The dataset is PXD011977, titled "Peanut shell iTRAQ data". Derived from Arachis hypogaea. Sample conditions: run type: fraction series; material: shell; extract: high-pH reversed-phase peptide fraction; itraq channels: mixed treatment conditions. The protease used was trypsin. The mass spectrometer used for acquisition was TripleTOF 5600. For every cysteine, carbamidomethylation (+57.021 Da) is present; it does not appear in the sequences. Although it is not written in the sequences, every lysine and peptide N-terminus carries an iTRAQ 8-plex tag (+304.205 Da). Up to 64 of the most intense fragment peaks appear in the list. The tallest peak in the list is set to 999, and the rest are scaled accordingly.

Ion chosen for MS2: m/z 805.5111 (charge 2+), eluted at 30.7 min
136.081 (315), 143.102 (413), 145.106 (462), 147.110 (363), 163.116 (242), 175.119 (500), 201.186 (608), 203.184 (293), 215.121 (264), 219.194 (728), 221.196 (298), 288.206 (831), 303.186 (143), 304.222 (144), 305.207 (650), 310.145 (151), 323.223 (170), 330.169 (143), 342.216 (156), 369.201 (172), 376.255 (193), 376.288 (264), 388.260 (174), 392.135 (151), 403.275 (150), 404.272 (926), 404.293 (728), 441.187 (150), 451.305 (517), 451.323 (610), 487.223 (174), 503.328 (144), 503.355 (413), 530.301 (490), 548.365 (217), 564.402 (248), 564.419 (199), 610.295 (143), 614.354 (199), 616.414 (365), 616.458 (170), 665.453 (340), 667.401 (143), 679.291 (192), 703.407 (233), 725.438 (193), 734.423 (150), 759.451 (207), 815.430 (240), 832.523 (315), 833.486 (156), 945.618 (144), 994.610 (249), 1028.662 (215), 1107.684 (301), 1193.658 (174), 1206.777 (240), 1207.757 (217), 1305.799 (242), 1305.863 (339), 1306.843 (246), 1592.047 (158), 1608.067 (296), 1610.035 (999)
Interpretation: VVLSEITIK
Confidence: 99%
Elemental formula: C60[13C]14H132N16[15N]2O20
Explained intensity: 16%
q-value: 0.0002
Observed mass: 1609.008 Da
Labelled peaks: y1 (451.32), y2 (564.40), y3 (665.45), y6 (994.61), y7 (1107.68), y8 (1206.78), b2 (503.36), b5 (832.52), b6 (945.62), a1 (376.29)